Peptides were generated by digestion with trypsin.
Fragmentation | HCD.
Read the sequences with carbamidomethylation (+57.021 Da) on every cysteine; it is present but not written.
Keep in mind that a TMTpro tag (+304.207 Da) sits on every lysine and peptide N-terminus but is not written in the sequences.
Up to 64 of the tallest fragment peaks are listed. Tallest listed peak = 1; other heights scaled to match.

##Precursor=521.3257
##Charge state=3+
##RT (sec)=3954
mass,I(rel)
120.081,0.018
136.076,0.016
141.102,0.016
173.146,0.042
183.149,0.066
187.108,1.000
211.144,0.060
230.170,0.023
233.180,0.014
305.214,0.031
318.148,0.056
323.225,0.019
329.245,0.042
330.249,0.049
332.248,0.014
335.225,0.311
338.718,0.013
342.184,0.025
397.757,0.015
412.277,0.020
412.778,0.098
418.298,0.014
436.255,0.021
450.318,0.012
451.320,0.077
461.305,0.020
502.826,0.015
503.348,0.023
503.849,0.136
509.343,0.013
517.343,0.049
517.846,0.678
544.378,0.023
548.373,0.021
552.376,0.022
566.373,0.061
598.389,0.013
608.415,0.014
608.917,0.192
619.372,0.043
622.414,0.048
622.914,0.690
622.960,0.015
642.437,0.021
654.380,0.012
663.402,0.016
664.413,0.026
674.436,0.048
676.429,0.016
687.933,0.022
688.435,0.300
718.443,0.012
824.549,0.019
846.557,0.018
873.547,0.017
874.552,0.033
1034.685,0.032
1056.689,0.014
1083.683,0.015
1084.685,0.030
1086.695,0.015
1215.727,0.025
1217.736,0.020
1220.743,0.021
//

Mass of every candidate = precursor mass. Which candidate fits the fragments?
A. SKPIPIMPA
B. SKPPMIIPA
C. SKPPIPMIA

SKPIPIMPA, listed as A. Compare the matched b and y ions: 10 for A, 5 for B and 4 for C.

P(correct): 99%
Identified fragments: 187.11 (y2), 622.91 (b6^2+), 517.85 (b4^2+), 688.44 (b7^2+), 412.78 (b2^2+), 183.15 (int PI-CO), 566.37 (b5^2+), 211.14 (int PI), 318.15 (y3), 1034.69 (b4), 305.21 (tag ion), 342.18 (int PIM), 461.31 (b3^2+), 824.55 (b2)